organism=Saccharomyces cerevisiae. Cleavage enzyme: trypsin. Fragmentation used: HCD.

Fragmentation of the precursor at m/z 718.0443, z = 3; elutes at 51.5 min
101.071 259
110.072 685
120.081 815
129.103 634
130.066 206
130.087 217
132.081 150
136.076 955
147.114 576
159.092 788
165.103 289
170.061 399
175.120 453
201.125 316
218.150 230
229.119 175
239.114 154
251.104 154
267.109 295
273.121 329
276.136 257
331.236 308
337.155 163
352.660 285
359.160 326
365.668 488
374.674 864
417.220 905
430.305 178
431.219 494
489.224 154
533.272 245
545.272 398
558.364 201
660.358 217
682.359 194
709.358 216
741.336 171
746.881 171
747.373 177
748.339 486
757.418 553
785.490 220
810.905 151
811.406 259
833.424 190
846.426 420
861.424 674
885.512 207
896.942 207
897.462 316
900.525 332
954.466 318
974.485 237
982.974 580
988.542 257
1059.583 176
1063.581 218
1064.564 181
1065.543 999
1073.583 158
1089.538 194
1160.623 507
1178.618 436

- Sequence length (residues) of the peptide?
  19 residues long.

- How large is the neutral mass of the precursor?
  From (m/z − 1.00728) × 3 we get 2151.111 Da.

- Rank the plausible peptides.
  HVDHTTGLIDYDNLQVLAK
Estimated probability: 99%

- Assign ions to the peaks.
  y1 at 147.11; y2 at 218.15; y3 at 331.24; y4 at 430.31; y5 at 558.36; y7 at 785.49; y8 at 900.53; y9 at 1063.58; y10 at 1178.62; b4 at 489.22; b7 at 748.34; b7^2 at 374.67; b8 at 861.42; b8^2 at 431.22; b10 at 1089.54; b10^2 at 545.27; b13^2 at 741.34; y1-H2O at 129.10; y1-NH3 at 130.09; y2-NH3 at 201.13; b6-H2O^2 at 337.16; b7-H2O^2 at 365.67; imm(Q) at 101.07; imm(H) at 110.07; imm(Y) at 136.08

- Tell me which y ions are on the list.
  y1, y2, y3, y4, y5, y7, y8, y9 and y10.

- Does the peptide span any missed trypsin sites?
  Zero missed sites.